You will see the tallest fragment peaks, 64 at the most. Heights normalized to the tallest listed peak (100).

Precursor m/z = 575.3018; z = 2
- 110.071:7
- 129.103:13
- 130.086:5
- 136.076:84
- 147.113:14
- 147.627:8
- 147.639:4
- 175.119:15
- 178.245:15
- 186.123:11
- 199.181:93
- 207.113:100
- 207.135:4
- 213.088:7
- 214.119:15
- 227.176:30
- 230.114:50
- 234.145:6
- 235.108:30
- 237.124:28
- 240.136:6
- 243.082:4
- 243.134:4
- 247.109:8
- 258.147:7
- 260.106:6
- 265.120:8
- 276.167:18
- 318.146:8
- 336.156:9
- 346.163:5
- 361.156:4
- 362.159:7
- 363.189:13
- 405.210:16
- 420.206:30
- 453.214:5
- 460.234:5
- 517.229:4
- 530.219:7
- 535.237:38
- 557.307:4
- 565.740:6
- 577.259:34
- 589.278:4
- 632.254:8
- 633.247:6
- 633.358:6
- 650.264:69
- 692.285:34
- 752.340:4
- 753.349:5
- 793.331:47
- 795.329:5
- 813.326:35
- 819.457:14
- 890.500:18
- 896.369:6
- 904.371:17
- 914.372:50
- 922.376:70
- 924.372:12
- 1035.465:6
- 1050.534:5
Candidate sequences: {"VC[Carbamidomethyl]ASVNVATTK": "90%"}
Elemental formula: C47H84N14O17S
Bond coverage: 5 of 10
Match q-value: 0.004
Precursor neutral mass: 1148.589 Da
Order taken from the database: S4-V5, N6-T10
Annotated peaks:
147.113 → y1
633.358 → y6
819.457 → y8
890.500 → y9
1050.534 → y10
260.106 → b2
129.103 → y1-18
130.086 → y1-17

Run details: This one is from Moorella thermoacetica ATCC 39073. The enzyme used for digestion was trypsin. Tandem mass spectra were obtained on Orbitrap Fusion Lumos by means of HCD fragmentation.